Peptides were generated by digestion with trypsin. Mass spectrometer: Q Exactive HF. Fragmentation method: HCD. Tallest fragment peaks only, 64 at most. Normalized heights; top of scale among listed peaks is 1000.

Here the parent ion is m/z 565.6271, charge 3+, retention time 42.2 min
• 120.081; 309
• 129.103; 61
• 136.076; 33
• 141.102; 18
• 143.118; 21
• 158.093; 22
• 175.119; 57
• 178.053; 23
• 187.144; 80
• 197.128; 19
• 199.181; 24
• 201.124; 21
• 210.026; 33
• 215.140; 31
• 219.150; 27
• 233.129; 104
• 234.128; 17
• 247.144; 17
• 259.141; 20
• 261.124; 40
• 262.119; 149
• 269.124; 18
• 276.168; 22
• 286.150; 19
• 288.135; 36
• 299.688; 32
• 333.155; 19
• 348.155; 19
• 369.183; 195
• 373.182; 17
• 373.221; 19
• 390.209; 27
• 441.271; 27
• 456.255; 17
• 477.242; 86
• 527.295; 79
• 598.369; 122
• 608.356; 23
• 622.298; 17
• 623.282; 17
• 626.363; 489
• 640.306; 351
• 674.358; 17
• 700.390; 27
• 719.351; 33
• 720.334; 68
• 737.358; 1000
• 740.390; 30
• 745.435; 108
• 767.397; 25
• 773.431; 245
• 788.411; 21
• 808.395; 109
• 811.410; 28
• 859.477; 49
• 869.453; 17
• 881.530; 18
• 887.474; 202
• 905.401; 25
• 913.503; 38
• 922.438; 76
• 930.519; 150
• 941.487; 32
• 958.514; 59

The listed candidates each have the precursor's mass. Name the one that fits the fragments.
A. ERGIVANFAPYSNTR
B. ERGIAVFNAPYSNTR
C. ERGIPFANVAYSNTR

Candidate B. Matched b and y ions per candidate: 14 for A, 16 for B and 8 for C.

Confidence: 0.99
Assignments:
  120.08 F immonium
  136.08 Y immonium
  158.09 y1-NH3
  175.12 y1
  219.15 int(VF-CO)
  233.13 int(PY-CO)
  247.14 int(VF)
  259.14 y2-NH3
  261.12 int(PY)
  262.12 int(FN)
  269.12 b2-NH3
  276.17 y2
  286.15 b2
  333.16 int(FNA)
  348.16 int(PYS)
  369.18 y6++
  373.18 y3-NH3
  390.21 y3
  456.26 b4
  477.24 y4
  527.30 b5
  598.37 a6
  608.36 b6-H2O
  622.30 y5-H2O
  623.28 y5-NH3
  626.36 b6
  640.31 y5
  719.35 y6-H2O
  720.33 y6-NH3
  737.36 y6
  745.44 a7
  773.43 b7
  808.40 y7
  859.48 a8
  887.47 b8
  922.44 y8
  930.52 a9
  941.49 b9-NH3
  958.51 b9